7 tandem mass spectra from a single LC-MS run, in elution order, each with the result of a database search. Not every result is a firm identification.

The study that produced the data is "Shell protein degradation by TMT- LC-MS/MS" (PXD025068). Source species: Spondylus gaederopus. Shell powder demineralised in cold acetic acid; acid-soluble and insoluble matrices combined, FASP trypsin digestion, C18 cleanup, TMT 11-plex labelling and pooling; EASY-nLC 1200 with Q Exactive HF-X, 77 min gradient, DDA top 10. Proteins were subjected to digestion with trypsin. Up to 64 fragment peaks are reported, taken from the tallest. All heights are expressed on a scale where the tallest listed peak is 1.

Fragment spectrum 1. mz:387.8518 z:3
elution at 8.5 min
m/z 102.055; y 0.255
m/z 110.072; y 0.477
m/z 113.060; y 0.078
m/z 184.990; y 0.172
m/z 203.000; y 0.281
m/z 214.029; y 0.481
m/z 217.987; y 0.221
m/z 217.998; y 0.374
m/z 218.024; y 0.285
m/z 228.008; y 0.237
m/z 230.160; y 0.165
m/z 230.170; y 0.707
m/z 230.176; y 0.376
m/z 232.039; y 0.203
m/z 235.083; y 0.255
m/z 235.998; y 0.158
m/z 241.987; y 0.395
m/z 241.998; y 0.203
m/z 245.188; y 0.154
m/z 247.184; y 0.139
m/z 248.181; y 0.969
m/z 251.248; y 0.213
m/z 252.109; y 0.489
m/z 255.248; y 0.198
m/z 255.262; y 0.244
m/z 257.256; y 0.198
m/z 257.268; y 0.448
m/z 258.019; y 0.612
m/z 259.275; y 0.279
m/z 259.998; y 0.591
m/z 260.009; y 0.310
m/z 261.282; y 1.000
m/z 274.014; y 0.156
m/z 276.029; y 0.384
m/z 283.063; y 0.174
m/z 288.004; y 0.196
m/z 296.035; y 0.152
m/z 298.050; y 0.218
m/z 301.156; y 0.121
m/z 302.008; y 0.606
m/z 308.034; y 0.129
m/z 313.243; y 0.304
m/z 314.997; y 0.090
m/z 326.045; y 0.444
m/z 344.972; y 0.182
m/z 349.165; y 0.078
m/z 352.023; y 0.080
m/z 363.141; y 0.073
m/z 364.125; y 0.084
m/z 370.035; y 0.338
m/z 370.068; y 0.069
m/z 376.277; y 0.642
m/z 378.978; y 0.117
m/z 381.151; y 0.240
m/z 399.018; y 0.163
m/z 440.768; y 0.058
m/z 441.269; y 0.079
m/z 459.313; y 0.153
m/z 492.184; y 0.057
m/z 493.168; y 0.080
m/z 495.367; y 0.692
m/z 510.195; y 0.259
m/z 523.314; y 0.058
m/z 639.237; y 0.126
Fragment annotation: 102.055 -> imm. E; 110.072 -> imm. H; 230.170 -> tag ion; 235.083 -> b2-NH3; 252.109 -> b2; 363.141 -> b3-H2O; 364.125 -> b3-NH3; 376.277 -> y1; 381.151 -> b3; 459.313 -> y2-CH4SO; 492.184 -> b4-H2O; 493.168 -> b4-NH3; 510.195 -> b4; 523.314 -> y2; 639.237 -> b5
ID: NHEEEM[Oxidation]K[TMT6plex]
Estimated confidence: 99%
Explained intensity: 22%
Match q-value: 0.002
Source protein: Keratin, type I cytoskeletal 10 (KRT10, P13645)
Neutral mass: 1160.534 Da

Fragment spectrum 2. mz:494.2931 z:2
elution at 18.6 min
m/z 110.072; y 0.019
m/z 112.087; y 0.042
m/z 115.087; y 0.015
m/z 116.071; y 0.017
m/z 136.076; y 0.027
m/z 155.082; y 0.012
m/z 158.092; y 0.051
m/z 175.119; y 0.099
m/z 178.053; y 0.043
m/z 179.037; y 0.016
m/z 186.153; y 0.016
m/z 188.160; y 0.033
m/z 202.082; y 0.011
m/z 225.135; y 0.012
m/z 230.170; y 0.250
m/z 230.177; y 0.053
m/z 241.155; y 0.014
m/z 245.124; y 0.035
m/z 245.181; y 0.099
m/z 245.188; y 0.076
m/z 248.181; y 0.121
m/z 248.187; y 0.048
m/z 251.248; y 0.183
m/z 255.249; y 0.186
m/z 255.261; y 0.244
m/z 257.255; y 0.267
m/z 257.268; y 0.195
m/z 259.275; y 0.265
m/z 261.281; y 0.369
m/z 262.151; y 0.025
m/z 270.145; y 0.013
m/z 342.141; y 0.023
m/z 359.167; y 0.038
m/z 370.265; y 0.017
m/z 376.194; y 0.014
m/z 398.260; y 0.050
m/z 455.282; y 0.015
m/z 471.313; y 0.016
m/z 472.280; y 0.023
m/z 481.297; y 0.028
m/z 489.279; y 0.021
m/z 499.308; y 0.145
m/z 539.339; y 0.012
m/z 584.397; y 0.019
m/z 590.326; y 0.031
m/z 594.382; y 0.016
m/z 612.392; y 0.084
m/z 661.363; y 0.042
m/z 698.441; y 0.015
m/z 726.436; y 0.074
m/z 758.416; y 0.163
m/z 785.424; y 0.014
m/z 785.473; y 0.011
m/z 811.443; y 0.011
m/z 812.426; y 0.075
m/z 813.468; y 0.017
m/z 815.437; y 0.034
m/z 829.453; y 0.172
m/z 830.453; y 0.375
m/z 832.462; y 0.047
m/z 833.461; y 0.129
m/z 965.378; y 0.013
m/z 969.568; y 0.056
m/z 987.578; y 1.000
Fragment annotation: 112.087 -> imm. R-NH3; 158.092 -> y1-NH3; 175.119 -> y1; 230.170 -> tag ion; 245.124 -> y2-NH3; 262.151 -> y2; 359.167 -> y3-NH3; 370.265 -> a2; 376.194 -> y3; 398.260 -> b2; 471.313 -> a3; 481.297 -> b3-H2O; 489.279 -> y4; 499.308 -> b3; 584.397 -> a4; 590.326 -> y5; 594.382 -> b4-H2O; 612.392 -> b4; 661.363 -> y6; 698.441 -> a5; 726.436 -> b5; 785.473 -> a6; 813.468 -> b6; 987.578 -> precursor
ID: [TMT6plex]-PATLNSR
Estimated confidence: 90%
Explained intensity: 38%
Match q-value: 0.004
Source protein: Trypsin (P00761)
Neutral mass: 986.572 Da

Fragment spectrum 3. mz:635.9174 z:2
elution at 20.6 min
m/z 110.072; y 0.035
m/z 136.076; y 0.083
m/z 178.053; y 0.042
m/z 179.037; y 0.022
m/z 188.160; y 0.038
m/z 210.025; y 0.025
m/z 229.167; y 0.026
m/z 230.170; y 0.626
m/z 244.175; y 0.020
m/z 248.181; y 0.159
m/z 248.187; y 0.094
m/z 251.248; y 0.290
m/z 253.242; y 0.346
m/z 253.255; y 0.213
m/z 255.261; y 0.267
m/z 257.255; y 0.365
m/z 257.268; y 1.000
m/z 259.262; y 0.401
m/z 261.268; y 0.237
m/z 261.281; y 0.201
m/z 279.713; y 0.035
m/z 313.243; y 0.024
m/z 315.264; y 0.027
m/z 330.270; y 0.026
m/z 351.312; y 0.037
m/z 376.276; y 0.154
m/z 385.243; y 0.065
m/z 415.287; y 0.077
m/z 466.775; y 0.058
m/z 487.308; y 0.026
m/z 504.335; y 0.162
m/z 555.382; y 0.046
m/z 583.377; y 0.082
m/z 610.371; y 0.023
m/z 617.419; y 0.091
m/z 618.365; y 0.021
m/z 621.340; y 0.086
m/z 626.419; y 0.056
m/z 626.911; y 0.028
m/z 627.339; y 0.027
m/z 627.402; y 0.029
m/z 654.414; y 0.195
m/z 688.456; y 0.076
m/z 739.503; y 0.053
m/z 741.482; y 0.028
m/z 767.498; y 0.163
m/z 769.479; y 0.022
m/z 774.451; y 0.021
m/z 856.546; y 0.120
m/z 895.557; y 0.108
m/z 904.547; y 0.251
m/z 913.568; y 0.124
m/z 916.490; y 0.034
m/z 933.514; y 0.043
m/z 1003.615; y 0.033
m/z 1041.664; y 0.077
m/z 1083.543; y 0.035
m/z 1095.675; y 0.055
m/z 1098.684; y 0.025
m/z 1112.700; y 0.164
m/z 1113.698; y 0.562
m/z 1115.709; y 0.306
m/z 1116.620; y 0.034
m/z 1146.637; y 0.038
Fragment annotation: 230.170 -> tag ion; 330.270 -> a1; 376.276 -> y1; 415.287 -> b2; 487.308 -> y2-NH3; 504.335 -> y2; 555.382 -> a4; 583.377 -> b4; 617.419 -> y3; 626.419 -> a5; 626.911 -> precursor-H2O++; 627.402 -> precursor-NH3++; 654.414 -> b5; 688.456 -> y4; 739.503 -> a6; 767.498 -> b6; 856.546 -> y6; 895.557 -> b7; 913.568 -> y7
ID: K[TMT6plex]GPAAIQK[TMT6plex]
Estimated confidence: 55%
Other candidates: [TMT6plex]-KGPAAIQK[TMT6plex] [35%]
Source protein: Keratin, type I cytoskeletal 9 (KRT9, P35527)
Neutral mass: 1269.820 Da

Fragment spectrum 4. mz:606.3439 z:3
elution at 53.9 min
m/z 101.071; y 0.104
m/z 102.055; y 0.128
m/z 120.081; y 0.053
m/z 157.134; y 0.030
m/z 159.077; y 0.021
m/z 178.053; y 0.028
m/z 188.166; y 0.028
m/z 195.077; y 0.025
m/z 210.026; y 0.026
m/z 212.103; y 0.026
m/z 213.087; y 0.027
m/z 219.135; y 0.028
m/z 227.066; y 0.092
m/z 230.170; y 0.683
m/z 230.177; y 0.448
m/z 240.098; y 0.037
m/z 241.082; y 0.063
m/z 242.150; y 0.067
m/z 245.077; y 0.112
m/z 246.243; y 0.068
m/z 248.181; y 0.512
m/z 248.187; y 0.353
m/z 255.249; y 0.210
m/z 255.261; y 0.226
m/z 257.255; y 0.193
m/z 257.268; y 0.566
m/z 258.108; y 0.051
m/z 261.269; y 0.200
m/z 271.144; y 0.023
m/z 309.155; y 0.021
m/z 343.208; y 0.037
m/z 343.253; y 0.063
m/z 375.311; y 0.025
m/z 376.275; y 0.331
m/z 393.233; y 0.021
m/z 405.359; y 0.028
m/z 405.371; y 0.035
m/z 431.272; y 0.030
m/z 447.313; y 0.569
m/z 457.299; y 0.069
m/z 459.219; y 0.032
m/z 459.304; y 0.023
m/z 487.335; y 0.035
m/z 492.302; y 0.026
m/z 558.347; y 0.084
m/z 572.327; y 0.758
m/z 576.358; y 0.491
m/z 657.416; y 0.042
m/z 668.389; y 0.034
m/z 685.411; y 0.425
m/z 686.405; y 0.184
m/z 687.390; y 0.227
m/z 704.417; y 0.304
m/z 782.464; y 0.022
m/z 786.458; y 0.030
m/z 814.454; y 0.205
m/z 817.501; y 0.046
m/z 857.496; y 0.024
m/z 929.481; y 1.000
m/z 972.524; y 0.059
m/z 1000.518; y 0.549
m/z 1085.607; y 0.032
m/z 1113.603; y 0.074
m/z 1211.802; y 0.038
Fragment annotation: 101.071 -> imm. Q; 102.055 -> imm. E; 227.066 -> int ED-H2O; 230.170 -> tag ion; 242.150 -> int LQ; 245.077 -> int ED; 258.108 -> int QQ[Deamidated]; 343.253 -> b1; 376.275 -> y1; 447.313 -> y2; 457.299 -> b2; 558.347 -> y3-H2O; 572.327 -> b3; 576.358 -> y3; 657.416 -> a4; 668.389 -> b4-NH3; 685.411 -> b4; 686.405 -> y4-H2O; 687.390 -> y4-NH3; 704.417 -> y4; 786.458 -> a5; 814.454 -> b5; 817.501 -> y5; 929.481 -> b6; 972.524 -> a7; 1000.518 -> b7; 1085.607 -> a8; 1113.603 -> b8
ID: [TMT6plex]-LNDLEDALQQ[Deamidated]AK[TMT6plex]
Estimated confidence: 99%
Explained intensity: 66%
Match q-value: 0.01
Source protein: Keratin, type II cytoskeletal 1 (KRT1, P04264)
Neutral mass: 1816.010 Da

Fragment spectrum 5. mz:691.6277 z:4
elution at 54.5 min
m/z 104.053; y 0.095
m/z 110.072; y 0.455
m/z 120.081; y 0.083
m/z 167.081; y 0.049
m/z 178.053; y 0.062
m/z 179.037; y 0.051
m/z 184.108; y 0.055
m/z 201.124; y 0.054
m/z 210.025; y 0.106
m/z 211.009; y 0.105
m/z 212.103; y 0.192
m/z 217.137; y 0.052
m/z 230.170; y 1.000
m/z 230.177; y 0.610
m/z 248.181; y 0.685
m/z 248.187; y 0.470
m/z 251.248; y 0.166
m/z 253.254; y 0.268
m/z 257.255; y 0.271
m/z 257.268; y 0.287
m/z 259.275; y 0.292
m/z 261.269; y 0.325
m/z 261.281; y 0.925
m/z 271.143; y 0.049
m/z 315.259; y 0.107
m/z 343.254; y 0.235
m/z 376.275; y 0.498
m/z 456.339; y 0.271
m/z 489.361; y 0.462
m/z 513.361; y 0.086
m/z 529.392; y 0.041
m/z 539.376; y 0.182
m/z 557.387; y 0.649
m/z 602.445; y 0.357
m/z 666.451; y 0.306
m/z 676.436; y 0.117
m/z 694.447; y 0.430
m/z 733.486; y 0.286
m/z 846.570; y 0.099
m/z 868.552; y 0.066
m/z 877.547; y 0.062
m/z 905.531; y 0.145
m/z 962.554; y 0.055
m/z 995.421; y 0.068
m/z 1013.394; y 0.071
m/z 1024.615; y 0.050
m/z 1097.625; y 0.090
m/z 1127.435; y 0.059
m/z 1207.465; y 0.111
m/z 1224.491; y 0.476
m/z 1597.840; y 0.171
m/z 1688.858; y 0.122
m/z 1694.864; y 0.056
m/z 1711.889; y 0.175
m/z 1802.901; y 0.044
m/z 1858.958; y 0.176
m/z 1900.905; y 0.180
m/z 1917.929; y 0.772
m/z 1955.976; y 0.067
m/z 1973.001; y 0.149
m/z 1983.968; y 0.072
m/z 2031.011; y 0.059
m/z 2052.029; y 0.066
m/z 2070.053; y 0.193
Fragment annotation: 104.053 -> imm. M; 110.072 -> imm. H; 120.081 -> imm. F; 184.108 -> int PN-CO; 212.103 -> int PN; 230.170 -> tag ion; 315.259 -> a1; 343.254 -> b1; 376.275 -> y1; 456.339 -> b2; 489.361 -> y2; 529.392 -> a3; 539.376 -> b3-H2O; 557.387 -> b3; 602.445 -> y3; 666.451 -> a4; 676.436 -> b4-H2O; 694.447 -> b4; 733.486 -> y4; 846.570 -> y5; 1597.840 -> y12; 1688.858 -> b13; 1694.864 -> y13-NH3; 1711.889 -> y13; 1802.901 -> b14; 1858.958 -> y14; 1900.905 -> b15-NH3; 1917.929 -> b15; 1955.976 -> y15-NH3; 1973.001 -> y15; 2031.011 -> b16; 2052.029 -> y16-H2O; 2070.053 -> y16
ID: [TMT6plex]-IITHPNFNGNTLDNDIMLIK[TMT6plex], carrying a sodium ion in place of a proton (+21.982 Da) at an undetermined site
Estimated confidence: 90%
Source protein: Trypsin (P00761)
Neutral mass: 2762.482 Da

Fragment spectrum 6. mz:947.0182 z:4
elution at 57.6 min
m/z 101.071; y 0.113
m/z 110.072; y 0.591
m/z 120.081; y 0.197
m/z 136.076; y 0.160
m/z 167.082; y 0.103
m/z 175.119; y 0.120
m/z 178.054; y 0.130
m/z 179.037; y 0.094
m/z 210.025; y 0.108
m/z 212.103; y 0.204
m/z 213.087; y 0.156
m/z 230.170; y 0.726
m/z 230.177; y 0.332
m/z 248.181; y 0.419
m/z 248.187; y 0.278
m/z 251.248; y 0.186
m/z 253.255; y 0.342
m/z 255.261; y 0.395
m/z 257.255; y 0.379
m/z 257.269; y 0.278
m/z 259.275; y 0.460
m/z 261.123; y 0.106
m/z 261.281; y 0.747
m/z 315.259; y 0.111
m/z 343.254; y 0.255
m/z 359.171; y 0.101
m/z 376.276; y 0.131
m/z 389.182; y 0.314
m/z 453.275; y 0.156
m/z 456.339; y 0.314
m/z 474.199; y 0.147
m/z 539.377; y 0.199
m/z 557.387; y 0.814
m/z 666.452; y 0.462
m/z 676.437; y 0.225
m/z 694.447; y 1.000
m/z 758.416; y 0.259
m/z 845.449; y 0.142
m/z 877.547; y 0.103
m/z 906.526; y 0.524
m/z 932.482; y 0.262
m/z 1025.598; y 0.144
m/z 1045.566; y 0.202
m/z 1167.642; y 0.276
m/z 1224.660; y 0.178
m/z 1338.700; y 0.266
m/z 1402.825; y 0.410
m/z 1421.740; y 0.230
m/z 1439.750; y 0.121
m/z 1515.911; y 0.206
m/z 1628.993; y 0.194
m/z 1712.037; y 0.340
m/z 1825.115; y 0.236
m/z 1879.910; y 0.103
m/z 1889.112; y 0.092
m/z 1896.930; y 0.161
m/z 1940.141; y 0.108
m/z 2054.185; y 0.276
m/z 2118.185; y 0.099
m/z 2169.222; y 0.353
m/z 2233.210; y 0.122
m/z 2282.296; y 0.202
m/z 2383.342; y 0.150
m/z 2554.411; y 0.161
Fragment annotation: 110.072 -> imm. H; 120.081 -> imm. F; 175.119 -> y1; 212.103 -> int PN; 230.170 -> tag ion; 315.259 -> a1; 343.254 -> b1; 359.171 -> y3-NH3; 453.275 -> b6++; 456.339 -> b2; 474.199 -> int PNFN[Deamidated]; 539.377 -> b3-H2O; 557.387 -> b3; 666.452 -> a4; 676.437 -> b4-H2O; 694.447 -> b4; 758.416 -> y7; 845.449 -> y8; 932.482 -> y9; 1045.566 -> y10; 1167.642 -> b8; 1224.660 -> b9; 1338.700 -> b10; 1402.825 -> y11; 1421.740 -> b11-H2O; 1439.750 -> b11; 1515.911 -> y12; 1628.993 -> y13; 1712.037 -> y14-CH4SO; 1825.115 -> y15-CH4SO; 1879.910 -> b15-NH3; 1889.112 -> y15; 1896.930 -> b15; 1940.141 -> y16-CH4SO; 2054.185 -> y17-CH4SO; 2118.185 -> y17; 2169.222 -> y18-CH4SO; 2233.210 -> y18; 2282.296 -> y19-CH4SO; 2383.342 -> y20-CH4SO; 2554.411 -> y22-CH4SO
ID: [TMT6plex]-IITHPNFN[Deamidated]GNTLDNDIM[Oxidation]LIK[TMT6plex]LSSPATLNSR
Estimated confidence: 75%
Other candidates: [TMT6plex]-IITHPN[Deamidated]FNGNTLDNDIM[Oxidation]LIK[TMT6plex]LSSPATLNSR [20%]
Source protein: Trypsin (P00761)
Neutral mass: 3784.044 Da

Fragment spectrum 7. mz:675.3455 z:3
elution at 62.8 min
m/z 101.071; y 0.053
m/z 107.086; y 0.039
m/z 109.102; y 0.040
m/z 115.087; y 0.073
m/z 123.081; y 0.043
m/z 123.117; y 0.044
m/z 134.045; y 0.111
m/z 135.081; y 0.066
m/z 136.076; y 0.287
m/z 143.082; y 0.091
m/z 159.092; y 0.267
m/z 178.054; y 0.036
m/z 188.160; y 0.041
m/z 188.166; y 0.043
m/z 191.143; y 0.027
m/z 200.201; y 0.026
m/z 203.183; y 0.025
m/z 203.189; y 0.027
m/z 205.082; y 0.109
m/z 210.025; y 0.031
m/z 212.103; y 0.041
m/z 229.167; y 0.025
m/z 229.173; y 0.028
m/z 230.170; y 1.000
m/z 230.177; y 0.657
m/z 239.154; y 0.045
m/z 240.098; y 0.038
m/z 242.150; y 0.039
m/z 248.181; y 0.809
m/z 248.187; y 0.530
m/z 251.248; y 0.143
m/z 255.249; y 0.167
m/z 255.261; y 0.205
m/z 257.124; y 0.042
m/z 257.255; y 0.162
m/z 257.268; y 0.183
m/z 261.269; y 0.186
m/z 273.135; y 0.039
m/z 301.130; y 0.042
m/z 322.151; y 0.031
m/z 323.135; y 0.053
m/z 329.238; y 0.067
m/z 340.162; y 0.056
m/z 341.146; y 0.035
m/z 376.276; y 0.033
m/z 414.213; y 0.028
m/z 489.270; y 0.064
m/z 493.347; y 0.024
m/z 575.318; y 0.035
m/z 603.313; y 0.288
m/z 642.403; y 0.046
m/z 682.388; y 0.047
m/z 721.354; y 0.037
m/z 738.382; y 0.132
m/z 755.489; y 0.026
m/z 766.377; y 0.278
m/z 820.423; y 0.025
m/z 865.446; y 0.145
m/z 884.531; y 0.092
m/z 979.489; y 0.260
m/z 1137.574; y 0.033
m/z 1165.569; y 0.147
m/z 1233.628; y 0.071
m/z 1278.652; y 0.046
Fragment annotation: 101.071 -> imm. Q; 134.045 -> y1; 136.076 -> imm. Y; 159.092 -> imm. W; 205.082 -> y2; 230.170 -> tag ion; 329.238 -> b1; 414.213 -> int NWI; 489.270 -> b2; 575.318 -> a3; 603.313 -> b3; 738.382 -> a4; 766.377 -> b4; 865.446 -> b5; 979.489 -> b6; 1137.574 -> a7; 1165.569 -> b7; 1278.652 -> b8
ID: [TMT6plex]-VC[Carbamidomethyl]NYVNWIQQTIAAN[Deamidated]
Estimated confidence: 99%
Explained intensity: 42%
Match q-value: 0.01
Source protein: Trypsin (P00761)
Neutral mass: 2023.015 Da